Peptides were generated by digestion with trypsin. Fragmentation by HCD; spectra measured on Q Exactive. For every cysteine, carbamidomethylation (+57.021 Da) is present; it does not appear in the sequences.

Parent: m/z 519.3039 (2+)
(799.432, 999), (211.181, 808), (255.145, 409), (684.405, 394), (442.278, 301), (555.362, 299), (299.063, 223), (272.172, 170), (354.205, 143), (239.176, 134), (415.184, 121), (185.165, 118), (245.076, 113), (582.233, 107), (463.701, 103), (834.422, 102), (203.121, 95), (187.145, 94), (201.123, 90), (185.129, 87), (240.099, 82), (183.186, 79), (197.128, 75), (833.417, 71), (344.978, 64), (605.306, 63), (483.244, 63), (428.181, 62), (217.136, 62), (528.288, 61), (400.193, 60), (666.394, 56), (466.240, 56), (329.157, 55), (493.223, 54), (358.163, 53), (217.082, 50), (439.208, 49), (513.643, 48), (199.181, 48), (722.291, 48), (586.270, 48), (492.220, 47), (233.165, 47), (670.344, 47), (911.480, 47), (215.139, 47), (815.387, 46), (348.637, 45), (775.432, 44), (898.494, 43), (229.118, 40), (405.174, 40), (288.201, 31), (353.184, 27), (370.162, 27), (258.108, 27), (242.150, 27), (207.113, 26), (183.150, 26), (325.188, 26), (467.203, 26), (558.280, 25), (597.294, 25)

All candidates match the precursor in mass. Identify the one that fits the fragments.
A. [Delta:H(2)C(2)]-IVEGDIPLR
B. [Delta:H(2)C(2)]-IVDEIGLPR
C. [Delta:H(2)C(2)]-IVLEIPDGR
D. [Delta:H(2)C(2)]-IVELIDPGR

B fits best. The matched b and y ions number 4 for A, 9 for B, 3 for C and 3 for D.

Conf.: 85%
Ion assignments: 211.181 (a2) | 217.082 (int DE-CO) | 239.176 (b2) | 245.076 (int DE) | 255.145 (y2-NH3) | 272.172 (y2) | 354.205 (b3) | 358.163 (int DEI) | 415.184 (int DEIG) | 442.278 (y4) | 483.244 (b4) | 555.362 (y5) | 666.394 (y6-H2O) | 684.405 (y6) | 799.432 (y7) | 898.494 (y8)